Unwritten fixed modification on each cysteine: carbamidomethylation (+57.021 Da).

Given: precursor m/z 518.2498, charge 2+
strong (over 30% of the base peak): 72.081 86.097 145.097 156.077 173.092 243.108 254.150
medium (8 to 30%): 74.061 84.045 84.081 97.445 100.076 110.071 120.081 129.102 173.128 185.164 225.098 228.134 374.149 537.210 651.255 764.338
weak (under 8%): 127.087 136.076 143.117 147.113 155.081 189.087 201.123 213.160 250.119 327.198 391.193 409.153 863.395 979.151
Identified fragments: 156.077 = y1; 243.108 = y2; 374.149 = y3; 537.210 = y4; 651.255 = y5; 764.338 = y6; 173.092 = b2; 225.098 = y2-H2O; 155.081 = b2-H2O; 254.150 = b3-H2O; 145.097 = a2; 173.128 = int TV-CO; 185.164 = int VL-CO; 201.123 = int TV; 213.160 = int VL; 228.134 = int LN; 409.153 = int NYM; 72.081 = immonium V; 74.061 = immonium T; 86.097 = immonium L/I; 110.071 = immonium H; 136.076 = immonium Y
Putative peptide: ATVLNYMSH
Confidence in the match: 99%
Lower-ranked matches: none
PTMs: none
Chemical formula: C45H70N12O14S
Calculated monoisotopic mass: 1034.4855 Da
Mass error: -0.5 ppm
Share of listed intensity explained: 79%
Termini: one end was not made by the enzyme

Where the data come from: Proteins were digested with trypsin. MS/MS acquired on Q Exactive Plus.